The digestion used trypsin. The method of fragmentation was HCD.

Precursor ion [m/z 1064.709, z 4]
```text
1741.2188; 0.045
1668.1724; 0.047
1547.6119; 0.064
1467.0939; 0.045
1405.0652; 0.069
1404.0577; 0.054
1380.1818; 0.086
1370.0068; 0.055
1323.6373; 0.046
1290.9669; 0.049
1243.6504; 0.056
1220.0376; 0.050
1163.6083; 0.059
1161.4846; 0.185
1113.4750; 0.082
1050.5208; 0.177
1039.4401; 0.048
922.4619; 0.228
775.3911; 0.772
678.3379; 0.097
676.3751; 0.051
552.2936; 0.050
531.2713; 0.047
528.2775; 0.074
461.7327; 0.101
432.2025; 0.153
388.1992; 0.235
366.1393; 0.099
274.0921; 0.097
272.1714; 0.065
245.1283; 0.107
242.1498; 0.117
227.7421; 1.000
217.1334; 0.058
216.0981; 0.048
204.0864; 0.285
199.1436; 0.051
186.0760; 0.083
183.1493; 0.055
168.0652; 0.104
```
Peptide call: LQNTAPLEC[+57.0215]GQGFSQQDNGHC[+57.0215]MDTNEC[+57.0215]IQFPFVC[+57.0215]PR
Reliability: 0.90
Chemical formula: C177H267N53O60S5 | Monoisotopic mass: 4254.8074 Da | Intensity explained: 48% | Measured neutral mass: 4254.807 Da
Matched peaks: 216.10: int NT | 217.13: int FP-CO | 242.15: b(2) | 245.13: int FP | 272.17: y(2) | 388.20: y(6)++ | 432.20: y(3) | 461.73: y(7)++ | 528.28: b(5) | 531.27: y(4) | 678.34: y(5) | 775.39: y(6) | 922.46: y(7) | 1050.52: y(8) | 1163.61: y(9) | 1323.64: y(10) | 1467.09: b(26)++ | 1741.22: b(30)++